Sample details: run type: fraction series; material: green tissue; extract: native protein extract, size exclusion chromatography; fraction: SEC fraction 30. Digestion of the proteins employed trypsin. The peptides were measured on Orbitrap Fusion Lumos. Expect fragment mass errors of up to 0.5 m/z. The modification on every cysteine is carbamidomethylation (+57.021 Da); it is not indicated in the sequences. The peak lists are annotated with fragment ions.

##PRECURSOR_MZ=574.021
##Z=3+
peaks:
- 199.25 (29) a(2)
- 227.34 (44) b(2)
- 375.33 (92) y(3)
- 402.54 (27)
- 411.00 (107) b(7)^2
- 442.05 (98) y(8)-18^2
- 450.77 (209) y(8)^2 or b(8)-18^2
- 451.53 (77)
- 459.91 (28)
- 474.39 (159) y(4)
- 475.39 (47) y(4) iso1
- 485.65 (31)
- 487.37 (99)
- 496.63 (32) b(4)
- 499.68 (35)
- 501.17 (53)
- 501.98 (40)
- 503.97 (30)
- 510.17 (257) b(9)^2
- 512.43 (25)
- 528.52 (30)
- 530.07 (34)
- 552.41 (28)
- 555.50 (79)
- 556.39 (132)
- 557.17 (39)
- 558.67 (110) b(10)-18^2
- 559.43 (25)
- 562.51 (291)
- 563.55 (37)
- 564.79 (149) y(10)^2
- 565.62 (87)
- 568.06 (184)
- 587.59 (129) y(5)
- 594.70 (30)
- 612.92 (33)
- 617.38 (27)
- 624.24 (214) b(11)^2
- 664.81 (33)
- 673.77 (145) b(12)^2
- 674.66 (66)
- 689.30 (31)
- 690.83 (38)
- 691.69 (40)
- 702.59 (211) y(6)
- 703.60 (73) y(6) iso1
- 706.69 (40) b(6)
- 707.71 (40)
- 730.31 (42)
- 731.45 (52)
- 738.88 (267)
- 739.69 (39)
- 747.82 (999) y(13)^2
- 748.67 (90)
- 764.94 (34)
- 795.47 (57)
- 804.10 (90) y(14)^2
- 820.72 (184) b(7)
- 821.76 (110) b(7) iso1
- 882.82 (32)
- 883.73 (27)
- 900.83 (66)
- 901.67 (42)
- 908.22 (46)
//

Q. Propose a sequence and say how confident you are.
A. ILLRPINPTDLVSIR
Match probability: 0.99

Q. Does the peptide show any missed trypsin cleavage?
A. Missed cleavages: none.

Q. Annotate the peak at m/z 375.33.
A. That peak, m/z 375.33, is y(3): the last 3 residues (SIR), charge 1+.

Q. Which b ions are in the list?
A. b2, b4, b6, b7, b9, b11 and b12.

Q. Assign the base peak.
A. m/z 747.82 represents y(13)^2, namely the last 13 residues (LRPINPTDLVSIR), charge 2+.